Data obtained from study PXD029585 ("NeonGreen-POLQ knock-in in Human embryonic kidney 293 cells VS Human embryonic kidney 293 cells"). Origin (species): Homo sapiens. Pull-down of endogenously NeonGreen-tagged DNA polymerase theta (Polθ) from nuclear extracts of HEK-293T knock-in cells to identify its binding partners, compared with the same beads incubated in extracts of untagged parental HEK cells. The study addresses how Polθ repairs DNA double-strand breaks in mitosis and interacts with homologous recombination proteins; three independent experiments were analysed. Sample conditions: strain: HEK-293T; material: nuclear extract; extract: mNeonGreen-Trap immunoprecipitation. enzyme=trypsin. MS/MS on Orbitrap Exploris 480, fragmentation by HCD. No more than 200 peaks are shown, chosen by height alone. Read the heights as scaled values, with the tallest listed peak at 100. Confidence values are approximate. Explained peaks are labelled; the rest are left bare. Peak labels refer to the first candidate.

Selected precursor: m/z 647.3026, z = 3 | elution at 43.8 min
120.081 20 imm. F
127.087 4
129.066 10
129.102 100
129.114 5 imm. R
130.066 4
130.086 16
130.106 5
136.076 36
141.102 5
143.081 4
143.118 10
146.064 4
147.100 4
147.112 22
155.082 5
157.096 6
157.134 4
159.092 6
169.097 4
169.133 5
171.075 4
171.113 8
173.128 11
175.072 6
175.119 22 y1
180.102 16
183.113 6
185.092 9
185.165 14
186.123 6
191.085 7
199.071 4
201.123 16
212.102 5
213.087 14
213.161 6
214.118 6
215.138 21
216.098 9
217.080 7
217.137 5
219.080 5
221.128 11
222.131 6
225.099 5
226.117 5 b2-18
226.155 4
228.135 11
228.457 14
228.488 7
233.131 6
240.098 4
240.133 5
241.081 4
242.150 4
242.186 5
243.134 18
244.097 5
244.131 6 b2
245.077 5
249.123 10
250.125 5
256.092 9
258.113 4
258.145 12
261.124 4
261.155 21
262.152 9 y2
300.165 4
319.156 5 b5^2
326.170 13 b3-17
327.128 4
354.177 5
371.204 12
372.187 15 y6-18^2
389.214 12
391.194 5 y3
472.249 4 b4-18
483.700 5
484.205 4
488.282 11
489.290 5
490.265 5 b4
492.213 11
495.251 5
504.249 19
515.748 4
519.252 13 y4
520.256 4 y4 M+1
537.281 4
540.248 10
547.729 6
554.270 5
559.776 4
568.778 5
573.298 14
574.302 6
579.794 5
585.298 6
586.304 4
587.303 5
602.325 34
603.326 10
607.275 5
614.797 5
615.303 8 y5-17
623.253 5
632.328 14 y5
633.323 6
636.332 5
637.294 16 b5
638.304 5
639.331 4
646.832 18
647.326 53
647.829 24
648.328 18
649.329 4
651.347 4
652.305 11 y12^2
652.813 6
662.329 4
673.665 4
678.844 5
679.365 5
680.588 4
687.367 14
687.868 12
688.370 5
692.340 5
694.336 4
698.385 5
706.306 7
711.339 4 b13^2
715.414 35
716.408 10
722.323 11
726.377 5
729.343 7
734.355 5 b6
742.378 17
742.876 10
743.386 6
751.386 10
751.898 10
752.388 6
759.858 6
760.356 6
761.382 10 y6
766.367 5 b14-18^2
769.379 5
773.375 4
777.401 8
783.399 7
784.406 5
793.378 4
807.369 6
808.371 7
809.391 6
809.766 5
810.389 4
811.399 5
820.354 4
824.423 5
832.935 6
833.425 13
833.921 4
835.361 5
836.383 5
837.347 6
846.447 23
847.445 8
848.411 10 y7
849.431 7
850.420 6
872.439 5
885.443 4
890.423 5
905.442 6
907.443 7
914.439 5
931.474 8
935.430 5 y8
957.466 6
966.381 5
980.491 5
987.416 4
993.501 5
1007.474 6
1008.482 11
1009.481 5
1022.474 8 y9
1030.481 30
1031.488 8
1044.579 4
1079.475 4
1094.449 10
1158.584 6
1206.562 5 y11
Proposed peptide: KDVFM[+15.9949]PPSSSSELQESR
Chance of being right: 90%
Close rivals: none
Mods: oxidation on M5
Calculated monoisotopic mass: 1938.8993 Da
Mass error: -6.9 ppm
Matched intensity: 13%
Bond coverage: 13 of 16
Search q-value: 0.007
Protein: Methyl-CpG-binding domain protein 4 (MBD4, O95243)
Location: 186-202
Protein's organism: Homo sapiens
Measured neutral mass: 1938.886 Da
Order not shown by the fragments: K1-D2, V3-F4, P7-S8
Probably mixed in: M[+15.9949]SMKEVDEQMLNVQNK/3 at m/z 647.30, with y1 147.112, y2 261.155, y3 389.214, y4 488.282, y5 602.325, b5 623.253, y6 715.414, b6 722.323, b7 837.347, y7 846.447, b9 1094.449